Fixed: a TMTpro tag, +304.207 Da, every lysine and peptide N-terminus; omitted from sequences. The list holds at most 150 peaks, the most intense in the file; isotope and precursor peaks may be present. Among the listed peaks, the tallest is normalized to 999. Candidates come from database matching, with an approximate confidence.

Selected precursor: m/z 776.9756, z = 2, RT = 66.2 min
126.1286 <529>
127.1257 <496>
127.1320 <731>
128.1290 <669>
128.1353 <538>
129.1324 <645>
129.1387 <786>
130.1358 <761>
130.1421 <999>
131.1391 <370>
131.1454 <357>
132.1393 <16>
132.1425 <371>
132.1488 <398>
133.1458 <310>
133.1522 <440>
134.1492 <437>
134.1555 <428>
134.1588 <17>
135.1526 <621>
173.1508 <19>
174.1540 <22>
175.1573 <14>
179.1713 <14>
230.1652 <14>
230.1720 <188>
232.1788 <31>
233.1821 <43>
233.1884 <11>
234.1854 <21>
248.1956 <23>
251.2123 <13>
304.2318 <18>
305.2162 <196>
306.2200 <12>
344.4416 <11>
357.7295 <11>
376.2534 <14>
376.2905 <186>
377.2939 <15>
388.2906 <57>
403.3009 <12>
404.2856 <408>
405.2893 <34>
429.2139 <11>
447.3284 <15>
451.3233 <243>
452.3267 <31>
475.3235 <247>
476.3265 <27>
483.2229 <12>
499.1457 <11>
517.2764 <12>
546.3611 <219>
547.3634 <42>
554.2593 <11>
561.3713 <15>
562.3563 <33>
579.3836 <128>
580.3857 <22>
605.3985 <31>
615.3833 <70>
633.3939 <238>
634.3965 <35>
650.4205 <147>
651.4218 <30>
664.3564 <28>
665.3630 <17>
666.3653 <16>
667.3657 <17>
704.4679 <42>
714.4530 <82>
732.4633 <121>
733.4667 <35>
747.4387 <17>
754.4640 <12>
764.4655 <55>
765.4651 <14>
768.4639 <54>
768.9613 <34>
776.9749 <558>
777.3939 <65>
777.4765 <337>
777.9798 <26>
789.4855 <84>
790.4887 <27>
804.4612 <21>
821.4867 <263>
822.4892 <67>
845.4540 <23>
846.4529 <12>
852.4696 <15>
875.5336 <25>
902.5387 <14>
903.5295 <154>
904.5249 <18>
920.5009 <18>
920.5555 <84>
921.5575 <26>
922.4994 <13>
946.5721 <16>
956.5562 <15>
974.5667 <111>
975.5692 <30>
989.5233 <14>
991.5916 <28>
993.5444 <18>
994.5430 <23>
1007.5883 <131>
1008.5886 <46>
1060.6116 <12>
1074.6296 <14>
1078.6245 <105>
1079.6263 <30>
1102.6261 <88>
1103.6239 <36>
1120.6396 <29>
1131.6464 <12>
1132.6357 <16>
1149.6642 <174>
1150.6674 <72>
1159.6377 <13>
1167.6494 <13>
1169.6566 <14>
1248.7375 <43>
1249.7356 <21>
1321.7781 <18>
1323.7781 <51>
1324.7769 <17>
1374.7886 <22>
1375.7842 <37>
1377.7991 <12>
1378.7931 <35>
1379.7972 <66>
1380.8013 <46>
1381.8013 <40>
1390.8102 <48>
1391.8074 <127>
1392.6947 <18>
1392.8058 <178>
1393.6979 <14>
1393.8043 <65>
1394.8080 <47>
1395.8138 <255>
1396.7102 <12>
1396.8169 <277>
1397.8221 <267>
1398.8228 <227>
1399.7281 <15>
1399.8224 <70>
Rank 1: VAASVGNAQK 0.99
Modifications: only the fixed ones; Elemental formula: C55[13C]14H119N15[15N]4O20; Calculated mass: 1551.9230 Da; Share of listed intensity explained: 84%; Protein's organism: Mus musculus; Precursor neutral mass: 1551.937 Da
Interpreted peaks: 451.3233 y1 | 579.3836 y2 | 650.4205 y3 | 764.4655 y4 | 821.4867 y5 | 920.5555 y6 | 1007.5883 y7 | 1078.6245 y8 | 1149.6642 y9 | 404.2856 b1 | 475.3235 b2 | 546.3611 b3 | 633.3939 b4 | 732.4633 b5 | 789.4855 b6 | 903.5295 b7 | 974.5667 b8 | 1102.6261 b9 | 561.3713 y2-H2O | 562.3563 y2-NH3 | 747.4387 y4-NH3 | 804.4612 y5-NH3 | 1060.6116 y8-H2O | 1131.6464 y9-H2O | 1132.6357 y9-NH3 | 615.3833 b4-H2O | 714.4530 b5-H2O | 956.5562 b8-H2O | 376.2905 a1 | 447.3284 a2 | 605.3985 a4 | 704.4679 a5 | 875.5336 a7 | 946.5721 a8 | 1074.6296 a9 | 768.4639 precursor-NH3²⁺ | 776.9749 precursor²⁺ | 305.2162 tag ion | 126.1286 tag reporter | 127.1257 tag reporter | 127.1320 tag reporter | 128.1290 tag reporter | 128.1353 tag reporter | 129.1324 tag reporter | 129.1387 tag reporter | 130.1358 tag reporter | 130.1421 tag reporter | 131.1391 tag reporter | 131.1454 tag reporter | 132.1393 tag reporter | 132.1425 tag reporter | 132.1488 tag reporter | 133.1458 tag reporter | 133.1522 tag reporter | 134.1492 tag reporter | 134.1555 tag reporter | 134.1588 tag reporter | 135.1526 tag reporter | 306.2200 tag ion iso1 | 377.2939 a1 iso1 | 405.2893 b1 iso1 | 452.3267 y1 iso1 | 476.3265 b2 iso1 | 547.3634 b3 iso1 | 580.3857 y2 iso1 | 634.3965 b4 iso1 | 651.4218 y3 iso1 | 733.4667 b5 iso1 | 765.4651 y4 iso1 | 768.9613 precursor-NH3²⁺ iso1 | 777.4765 precursor²⁺ iso1 | 777.9798 precursor²⁺ iso2 | 790.4887 b6 iso1 | 822.4892 y5 iso1 | 904.5249 b7 iso1 | 921.5575 y6 iso1 | 975.5692 b8 iso1 | 1008.5886 y7 iso1 | 1079.6263 y8 iso1 | 1103.6239 b9 iso1 | 1150.6674 y9 iso1

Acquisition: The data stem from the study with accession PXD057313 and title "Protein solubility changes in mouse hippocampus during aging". Sample origin: Mus musculus. Sample details: run type: fraction series; material: hippocampus; fraction: 6. The proteins had been digested by trypsin. Acquisition: HCD on Orbitrap Exploris 480.